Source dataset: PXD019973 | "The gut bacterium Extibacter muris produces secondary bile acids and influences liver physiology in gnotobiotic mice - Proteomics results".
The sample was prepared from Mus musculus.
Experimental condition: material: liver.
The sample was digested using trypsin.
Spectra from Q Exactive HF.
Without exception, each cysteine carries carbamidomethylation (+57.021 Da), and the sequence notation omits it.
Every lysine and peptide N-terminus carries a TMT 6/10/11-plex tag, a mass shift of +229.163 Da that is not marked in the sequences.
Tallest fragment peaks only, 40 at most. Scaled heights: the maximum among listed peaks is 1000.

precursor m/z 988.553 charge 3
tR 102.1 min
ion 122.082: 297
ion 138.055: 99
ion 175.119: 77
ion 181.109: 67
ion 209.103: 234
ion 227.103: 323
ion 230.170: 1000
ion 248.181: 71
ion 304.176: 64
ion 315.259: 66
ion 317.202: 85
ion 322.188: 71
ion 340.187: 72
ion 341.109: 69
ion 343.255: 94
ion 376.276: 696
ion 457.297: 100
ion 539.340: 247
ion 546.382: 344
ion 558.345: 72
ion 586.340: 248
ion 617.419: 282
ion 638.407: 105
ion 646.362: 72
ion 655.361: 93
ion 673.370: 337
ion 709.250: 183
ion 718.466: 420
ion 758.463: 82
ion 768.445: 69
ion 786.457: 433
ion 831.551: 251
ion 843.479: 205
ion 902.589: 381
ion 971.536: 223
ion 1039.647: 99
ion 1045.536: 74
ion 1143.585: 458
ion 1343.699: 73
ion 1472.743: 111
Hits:
1. INESIGQGDLSELPELHALTAGLK (0.99)
Modified residues: only the fixed ones; Molecular formula: C125[13C]8H221N31[15N]2O42; Monoisotopic mass: 2962.6381 Da; Explained intensity: 83%; Bonds covered: 17 of 23
Explained peaks:
- int(HA-CO), 181.109
- int(HA), 209.103
- int(PE), 227.103
- cleaved tag, 230.170
- a1, 315.259
- int(LHA), 322.188
- int(ELP), 340.187
- b1, 343.255
- y1, 376.276
- b2, 457.297
- y3, 546.382
- a3, 558.345
- b3, 586.340
- y4, 617.419
- b4-H2O, 655.361
- b4, 673.370
- y5, 718.466
- a5, 758.463
- b5-H2O, 768.445
- b5, 786.457
- y6, 831.551
- b6, 843.479
- y7, 902.589
- b7, 971.536
- y8, 1039.647
- b9, 1143.585
- b11, 1343.699
- b12, 1472.743